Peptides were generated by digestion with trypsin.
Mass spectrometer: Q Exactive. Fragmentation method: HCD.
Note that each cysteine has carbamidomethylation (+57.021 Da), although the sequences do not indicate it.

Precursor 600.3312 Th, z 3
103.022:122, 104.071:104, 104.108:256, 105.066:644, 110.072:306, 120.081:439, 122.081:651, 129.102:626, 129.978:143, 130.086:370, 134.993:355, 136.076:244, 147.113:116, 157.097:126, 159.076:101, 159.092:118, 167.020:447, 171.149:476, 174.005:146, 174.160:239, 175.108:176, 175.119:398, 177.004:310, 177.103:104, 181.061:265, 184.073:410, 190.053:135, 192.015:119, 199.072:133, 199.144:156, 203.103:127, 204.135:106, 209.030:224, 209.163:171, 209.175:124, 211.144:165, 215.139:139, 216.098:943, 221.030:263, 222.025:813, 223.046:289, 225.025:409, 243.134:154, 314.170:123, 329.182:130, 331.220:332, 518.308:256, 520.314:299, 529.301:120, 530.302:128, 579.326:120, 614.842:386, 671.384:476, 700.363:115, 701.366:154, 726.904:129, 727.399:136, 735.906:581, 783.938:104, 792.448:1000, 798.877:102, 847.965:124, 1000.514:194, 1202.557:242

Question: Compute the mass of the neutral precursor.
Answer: The m/z less the proton mass (1.00728), all multiplied by 3, is 1797.972 Da.

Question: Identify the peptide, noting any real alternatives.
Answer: SQLEIAQLKQDVDRR
P(correct): 99%

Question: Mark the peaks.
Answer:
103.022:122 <unassigned>, 104.071:104 <unassigned>, 104.108:256 <unassigned>, 105.066:644 <unassigned>, 110.072:306 <unassigned>, 120.081:439 <unassigned>, 122.081:651 <unassigned>, 129.102:626 <unassigned>, 129.978:143 <unassigned>, 130.086:370 <unassigned>, 134.993:355 <unassigned>, 136.076:244 <unassigned>, 147.113:116 <unassigned>, 157.097:126 <unassigned>, 159.076:101 <unassigned>, 159.092:118 <unassigned>, 167.020:447 <unassigned>, 171.149:476 <unassigned>, 174.005:146 <unassigned>, 174.160:239 <unassigned>, 175.108:176 <unassigned>, 175.119:398 <y1>, 177.004:310 <unassigned>, 177.103:104 <unassigned>, 181.061:265 <unassigned>, 184.073:410 <unassigned>, 190.053:135 <unassigned>, 192.015:119 <unassigned>, 199.072:133 <b2-NH3>, 199.144:156 <unassigned>, 203.103:127 <unassigned>, 204.135:106 <unassigned>, 209.030:224 <unassigned>, 209.163:171 <unassigned>, 209.175:124 <unassigned>, 211.144:165 <unassigned>, 215.139:139 <unassigned>, 216.098:943 <b2>, 221.030:263 <unassigned>, 222.025:813 <unassigned>, 223.046:289 <unassigned>, 225.025:409 <unassigned>, 243.134:154 <unassigned>, 314.170:123 <internal EIA>, 329.182:130 <b3>, 331.220:332 <y2>, 518.308:256 <unassigned>, 520.314:299 <unassigned>, 529.301:120 <unassigned>, 530.302:128 <unassigned>, 579.326:120 <y9^2>, 614.842:386 <y10^2>, 671.384:476 <y11^2>, 700.363:115 <unassigned>, 701.366:154 <unassigned>, 726.904:129 <y12-H2O^2>, 727.399:136 <y12-NH3^2>, 735.906:581 <y12^2>, 783.938:104 <y13-NH3^2>, 792.448:1000 <y13^2>, 798.877:102 <unassigned>, 847.965:124 <y14-NH3^2>, 1000.514:194 <unassigned>, 1202.557:242 <unassigned>

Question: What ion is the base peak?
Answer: For m/z 792.448, the assignment is y13^2: the last 13 residues (LEIAQLKQDVDRR), charge 2+.

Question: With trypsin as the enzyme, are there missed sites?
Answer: 2 altogether: after K9 and R14.

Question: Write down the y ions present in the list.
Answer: y1, y2, y9, y10, y11, y12 and y13.